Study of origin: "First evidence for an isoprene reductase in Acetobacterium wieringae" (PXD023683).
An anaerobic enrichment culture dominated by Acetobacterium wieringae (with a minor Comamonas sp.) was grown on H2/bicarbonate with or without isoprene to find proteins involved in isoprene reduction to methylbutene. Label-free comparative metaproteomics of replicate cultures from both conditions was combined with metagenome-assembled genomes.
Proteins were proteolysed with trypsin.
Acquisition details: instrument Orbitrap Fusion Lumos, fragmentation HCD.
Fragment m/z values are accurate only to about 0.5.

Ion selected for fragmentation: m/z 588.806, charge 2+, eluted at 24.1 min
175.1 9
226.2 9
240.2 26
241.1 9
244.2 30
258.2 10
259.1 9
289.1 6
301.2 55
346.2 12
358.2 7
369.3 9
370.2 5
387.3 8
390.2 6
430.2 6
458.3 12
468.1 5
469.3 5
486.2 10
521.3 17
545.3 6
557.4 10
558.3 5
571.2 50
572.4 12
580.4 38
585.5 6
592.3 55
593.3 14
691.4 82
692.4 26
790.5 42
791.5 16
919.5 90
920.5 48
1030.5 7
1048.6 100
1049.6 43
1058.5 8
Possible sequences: {"KEEVVAMNTR": "99%"}
Formula: C48H85N15O17S
Calculated mass: 1175.5969 Da
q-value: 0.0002
Order not shown by the fragments: N8-T9
Peak assignments: 175.1 -> y1; 390.2 -> y3; 521.3 -> y4; 592.3 -> y5; 691.4 -> y6; 346.2 -> y6++; 790.5 -> y7; 919.5 -> y8; 1048.6 -> y9; 258.2 -> b2; 387.3 -> b3; 486.2 -> b4; 585.5 -> b5; 1030.5 -> y9-H2O; 240.2 -> b2-H2O; 369.3 -> b3-H2O; 469.3 -> b4-NH3; 458.3 -> a4; 593.3 -> y5 M+1; 692.4 -> y6 M+1; 791.5 -> y7 M+1; 920.5 -> y8 M+1; 1049.6 -> y9 M+1